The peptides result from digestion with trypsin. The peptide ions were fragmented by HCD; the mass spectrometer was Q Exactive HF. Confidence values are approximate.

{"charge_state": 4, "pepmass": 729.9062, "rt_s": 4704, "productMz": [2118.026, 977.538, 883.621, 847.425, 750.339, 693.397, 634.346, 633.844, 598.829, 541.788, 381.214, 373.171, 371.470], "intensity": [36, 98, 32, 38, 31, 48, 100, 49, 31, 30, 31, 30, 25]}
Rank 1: [+57.0215]-ISDIKPGQWIAIYGLGGLGNLALQYAK
Conf.: 30%
Next best: ISD[+57.0215]IKPGQWIAIYGLGGLGNLALQYAK - 5%; another sequence or form - 65%
Same sequence; the site is what is uncertain.
Neutral mass: 2915.596 Da
Fragment ions for the leading candidate:
b(3) 373.17
y(3) 381.21
b(9)^2 541.79
b(11)^2 633.84
y(6) 693.40
y(9) 977.54